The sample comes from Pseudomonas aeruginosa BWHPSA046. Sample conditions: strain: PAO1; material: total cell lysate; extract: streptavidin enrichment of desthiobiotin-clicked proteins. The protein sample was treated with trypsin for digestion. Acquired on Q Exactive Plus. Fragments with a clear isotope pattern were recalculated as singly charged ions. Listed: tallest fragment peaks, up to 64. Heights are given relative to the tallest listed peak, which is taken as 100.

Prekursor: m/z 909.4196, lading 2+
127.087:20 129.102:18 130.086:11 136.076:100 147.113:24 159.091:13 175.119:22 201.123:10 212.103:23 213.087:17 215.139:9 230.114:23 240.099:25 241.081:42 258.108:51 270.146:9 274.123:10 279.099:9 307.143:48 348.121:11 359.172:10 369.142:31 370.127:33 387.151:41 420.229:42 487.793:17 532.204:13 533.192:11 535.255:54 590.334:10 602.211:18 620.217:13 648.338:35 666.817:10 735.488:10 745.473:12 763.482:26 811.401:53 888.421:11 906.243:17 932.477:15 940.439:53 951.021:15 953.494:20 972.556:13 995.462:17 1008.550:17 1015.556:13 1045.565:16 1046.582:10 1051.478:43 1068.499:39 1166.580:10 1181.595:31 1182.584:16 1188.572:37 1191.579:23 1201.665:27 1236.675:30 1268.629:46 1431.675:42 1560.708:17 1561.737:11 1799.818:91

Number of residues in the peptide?
14 residues long.

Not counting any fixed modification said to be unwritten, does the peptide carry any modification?
Yes. What should be reported: carbamidomethylation on C13.

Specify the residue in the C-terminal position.
That is lysine (K).

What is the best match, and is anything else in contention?
QEEYSLQEYLDLC(+57.02)K 0.99

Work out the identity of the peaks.
mz,ion
147.11,y_1
307.14,y_2
420.23,y_3
535.26,y_4
648.34,y_5
811.40,y_6
940.44,y_7
1068.50,y_8
1181.60,y_9
1268.63,y_10
1431.68,y_11
1560.71,y_12
258.11,b_2
387.15,b_3
129.10,y_1-H2O
130.09,y_1-NH3
1051.48,y_8-NH3
240.10,b_2-H2O
241.08,b_2-NH3
369.14,b_3-H2O
370.13,b_3-NH3
532.20,b_4-H2O
533.19,b_4-NH3
620.22,b_5-NH3
230.11,a_2
201.12,int SL
274.12,int LC(+57.02)
136.08,Y immonium

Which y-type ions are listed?
y1, y2, y3, y4, y5, y6, y7, y8, y9, y10, y11 and y12.

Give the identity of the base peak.
The peak at m/z 136.076 is Y immonium: the immonium ion of tyrosine.